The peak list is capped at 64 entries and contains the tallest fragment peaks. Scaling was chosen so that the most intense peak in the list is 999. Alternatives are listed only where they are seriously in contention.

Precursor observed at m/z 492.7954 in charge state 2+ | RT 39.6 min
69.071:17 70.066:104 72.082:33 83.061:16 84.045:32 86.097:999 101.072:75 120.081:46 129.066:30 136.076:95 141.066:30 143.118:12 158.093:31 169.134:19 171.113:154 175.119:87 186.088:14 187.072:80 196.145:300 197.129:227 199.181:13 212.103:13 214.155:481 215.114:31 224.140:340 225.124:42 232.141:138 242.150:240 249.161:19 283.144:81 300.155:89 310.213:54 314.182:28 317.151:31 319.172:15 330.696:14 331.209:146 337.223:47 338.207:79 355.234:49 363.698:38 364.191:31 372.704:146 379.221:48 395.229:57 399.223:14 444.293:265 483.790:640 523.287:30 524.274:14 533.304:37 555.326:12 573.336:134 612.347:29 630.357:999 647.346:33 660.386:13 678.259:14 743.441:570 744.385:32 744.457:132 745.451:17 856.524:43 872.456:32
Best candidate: QLIGEIVGR
Est. probability: 99%
Mods: none
Calculated monoisotopic mass: 983.5764 Da
Precursor error: -0.1 ppm
Observed mass: 983.576 Da
Residues the ladder does not order: none
Fragment matches:
ion	m/z
y1 +R	175.119
y2 +G	232.141
y3 +V	331.209
y4 +I	444.293
y5 +E	573.336
y6 +G	630.357
y7 +I	743.441
y8 +L	856.524
b2 +QL	242.150
b3 +I	355.234
y1-NH3	158.093
y2-NH3	215.114
y3-NH3	314.182
y5-H2O	555.326
y6-H2O	612.347
b2-H2O	224.140
b2-NH3	225.124
b3-H2O	337.223
b3-NH3	338.207
b4-NH3	395.229
b5-H2O	523.287
b5-NH3	524.274
a1	101.072
a2	214.155
p-H2O 2+	483.790
int(IG-CO)	143.118
int(IG)	171.113
int(GE)	187.072
int(IGE)	300.155
int(GEIV)	399.223
imm(V)	72.082
imm(E-H2O)	84.045
imm(L/I)	86.097

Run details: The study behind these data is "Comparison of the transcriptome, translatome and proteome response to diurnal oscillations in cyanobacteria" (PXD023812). Origin (species): Synechocystis sp. PCC 6803 substr. GT-I. Conditions of this sample: strain: PCC 6803 substrain GT-I; material: cells; medium: BG-11; setting: turbidostat photobioreactor, artificial day-night light regime, 7% CO2. The protease here was trypsin. Fragmentation was carried out by HCD, with Q Exactive HF as the instrument.